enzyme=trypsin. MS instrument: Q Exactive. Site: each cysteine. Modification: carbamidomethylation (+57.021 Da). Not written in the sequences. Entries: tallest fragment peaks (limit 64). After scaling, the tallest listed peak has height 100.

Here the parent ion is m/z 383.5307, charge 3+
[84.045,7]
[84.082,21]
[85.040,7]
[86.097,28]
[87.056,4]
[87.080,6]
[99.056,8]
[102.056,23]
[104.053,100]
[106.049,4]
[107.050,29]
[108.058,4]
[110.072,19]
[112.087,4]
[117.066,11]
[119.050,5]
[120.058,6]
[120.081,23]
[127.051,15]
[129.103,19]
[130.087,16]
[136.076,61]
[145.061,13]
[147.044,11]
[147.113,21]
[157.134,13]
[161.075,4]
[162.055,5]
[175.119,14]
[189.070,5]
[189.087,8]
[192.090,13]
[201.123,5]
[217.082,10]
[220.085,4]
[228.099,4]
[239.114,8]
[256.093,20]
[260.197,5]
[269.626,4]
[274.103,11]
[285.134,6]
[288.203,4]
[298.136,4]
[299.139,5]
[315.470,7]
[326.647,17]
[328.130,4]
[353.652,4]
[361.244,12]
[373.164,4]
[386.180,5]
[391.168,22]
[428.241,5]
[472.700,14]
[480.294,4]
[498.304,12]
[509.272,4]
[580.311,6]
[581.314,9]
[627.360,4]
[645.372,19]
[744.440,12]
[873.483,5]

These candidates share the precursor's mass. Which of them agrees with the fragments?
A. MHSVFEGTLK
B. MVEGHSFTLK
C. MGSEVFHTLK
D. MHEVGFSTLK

C. Matched b and y ions by option: 4 for A, 4 for B, 9 for C and 4 for D.

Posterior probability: 99%
Marked peaks: immonium E-H2O at 84.045, immonium K-NH3 at 84.082, immonium L/I at 86.097, immonium E at 102.056, immonium M at 104.053, immonium H at 110.072, immonium F at 120.081, y1-H2O at 129.103, y1-NH3 at 130.087, y1 at 147.113, a2 at 161.075, b2 at 189.070, internal GSE-H2O at 256.093, y2 at 260.197, internal GSE at 274.103, y3 at 361.244, internal FHT at 386.180, y7-H2O(2+) at 428.241, y4-H2O at 480.294, y4 at 498.304, y9(2+) at 509.272, y5-H2O at 627.360, y5 at 645.372, y6 at 744.440, y7 at 873.483